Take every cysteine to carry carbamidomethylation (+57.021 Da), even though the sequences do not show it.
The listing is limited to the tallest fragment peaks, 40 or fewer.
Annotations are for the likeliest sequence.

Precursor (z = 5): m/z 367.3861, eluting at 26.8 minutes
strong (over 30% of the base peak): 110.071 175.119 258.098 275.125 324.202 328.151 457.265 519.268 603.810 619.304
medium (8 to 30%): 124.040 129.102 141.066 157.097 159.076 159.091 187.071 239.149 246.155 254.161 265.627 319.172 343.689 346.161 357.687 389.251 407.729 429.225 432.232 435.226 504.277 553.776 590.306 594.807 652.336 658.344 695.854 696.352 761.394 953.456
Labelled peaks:
- 110.071: imm. H
- 141.066: int(AS-H2O)
- 159.076: int(AS)
- 159.091: imm. W
- 175.119: y1
- 246.155: y2
- 254.161: int(PR)
- 265.627: b5++
- 275.125: b2
- 328.151: b3-H2O
- 346.161: b3
- 432.232: y3
- 435.226: y11+++
- 519.268: y4
- 553.776: b10++
- 590.306: y5
- 594.807: y10-H2O++
- 603.810: y10++
- 652.336: y11++
- 695.854: y12++
- 696.352: y12++ iso1
- 953.456: y8
Assignment: HHAPSPPRPEHASWAR [99%]
Mods: none
Formula: C81H117N29O21
Theoretical neutral mass: 1831.8979 Da
Cleavages seen: 12 of 15

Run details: Species: Homo sapiens. Proteins were digested with trypsin. Spectra were acquired by HCD fragmentation.